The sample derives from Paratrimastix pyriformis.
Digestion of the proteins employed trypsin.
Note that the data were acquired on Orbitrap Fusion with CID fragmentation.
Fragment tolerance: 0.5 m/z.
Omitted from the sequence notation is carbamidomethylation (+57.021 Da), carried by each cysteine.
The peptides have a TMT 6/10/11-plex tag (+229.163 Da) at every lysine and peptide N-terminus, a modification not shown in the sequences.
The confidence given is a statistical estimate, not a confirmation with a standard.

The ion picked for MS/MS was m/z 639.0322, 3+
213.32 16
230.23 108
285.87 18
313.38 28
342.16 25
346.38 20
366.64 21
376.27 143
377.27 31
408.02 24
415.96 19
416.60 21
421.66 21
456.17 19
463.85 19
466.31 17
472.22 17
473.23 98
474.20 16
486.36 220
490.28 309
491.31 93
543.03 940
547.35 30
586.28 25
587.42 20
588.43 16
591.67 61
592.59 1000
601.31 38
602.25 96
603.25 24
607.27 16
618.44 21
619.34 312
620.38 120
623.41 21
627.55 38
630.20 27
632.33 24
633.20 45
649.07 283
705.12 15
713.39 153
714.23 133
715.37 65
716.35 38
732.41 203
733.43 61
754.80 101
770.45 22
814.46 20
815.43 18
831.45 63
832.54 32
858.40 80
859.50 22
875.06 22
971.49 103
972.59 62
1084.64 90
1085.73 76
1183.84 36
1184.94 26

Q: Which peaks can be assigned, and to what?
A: 376.27 (y1), 490.28 (y2), 619.34 (y3), 732.41 (y4), 831.45 (y5), 632.33 (b4), 858.40 (b6), 971.49 (b7), 486.36 (b7^2+), 1084.64 (b8), 543.03 (b8^2+), 592.59 (b9^2+), 649.07 (b10^2+), 713.39 (b11^2+), 770.45 (b12^2+), 601.31 (y3-18), 602.25 (y3-17), 814.46 (y5-17), 473.23 (y6^2+ or y2-17), 377.27 (y1 iso1), 491.31 (y2 iso1), 603.25 (y3-17 iso1), 620.38 (y3 iso1), 733.43 (y4 iso1), 832.54 (y5 iso1), 859.50 (b6 iso1), 972.59 (b7 iso1), 1085.73 (b8 iso1)

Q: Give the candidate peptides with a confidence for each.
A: ASEDPELIVLENK
Est. probability: 99%

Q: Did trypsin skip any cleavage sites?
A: No missed sites.

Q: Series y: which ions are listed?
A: y1, y2, y3, y4 and y5.

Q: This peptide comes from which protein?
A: Tubby protein (PAPYR_6549, A0ABQ8UF63), residues 302 to 314.